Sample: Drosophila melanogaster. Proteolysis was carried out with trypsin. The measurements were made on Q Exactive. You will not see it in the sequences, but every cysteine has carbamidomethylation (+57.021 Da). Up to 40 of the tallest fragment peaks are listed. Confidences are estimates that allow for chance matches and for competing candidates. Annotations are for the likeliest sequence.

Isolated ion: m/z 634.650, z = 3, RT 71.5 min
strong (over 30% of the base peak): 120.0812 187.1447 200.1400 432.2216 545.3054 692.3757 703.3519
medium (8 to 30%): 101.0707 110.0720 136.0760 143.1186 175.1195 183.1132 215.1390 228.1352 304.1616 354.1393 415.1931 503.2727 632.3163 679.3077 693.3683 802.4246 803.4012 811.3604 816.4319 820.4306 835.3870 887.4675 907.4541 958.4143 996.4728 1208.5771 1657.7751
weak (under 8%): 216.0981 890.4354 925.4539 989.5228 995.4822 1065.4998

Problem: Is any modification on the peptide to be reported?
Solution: Negative.

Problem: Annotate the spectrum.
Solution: [(175.12, "y1"), (304.16, "y2"), (432.22, "y3"), (545.31, "y4"), (692.38, "y5"), (820.43, "y6"), (907.45, "y7"), (228.14, "b2"), (995.48, "b9"), (415.19, "y3-NH3"), (802.42, "y6-H2O"), (803.40, "y6-NH3"), (890.44, "y7-NH3"), (1657.78, "y14-NH3"), (1065.50, "b10-NH3"), (200.14, "a2"), (187.14, "internal-LT-CO"), (215.14, "internal-LT"), (216.10, "internal-SQ"), (354.14, "internal-SEH"), (101.07, "imm. Q"), (110.07, "imm. H"), (120.08, "imm. F")]

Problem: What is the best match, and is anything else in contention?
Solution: NLSEHLTEASQFLQER
Confidence: 99%
Next best: none found

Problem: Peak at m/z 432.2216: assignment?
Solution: Ion: y3. m/z: 432.2216. Corresponds to the last 3 residues (QER), charge 1+.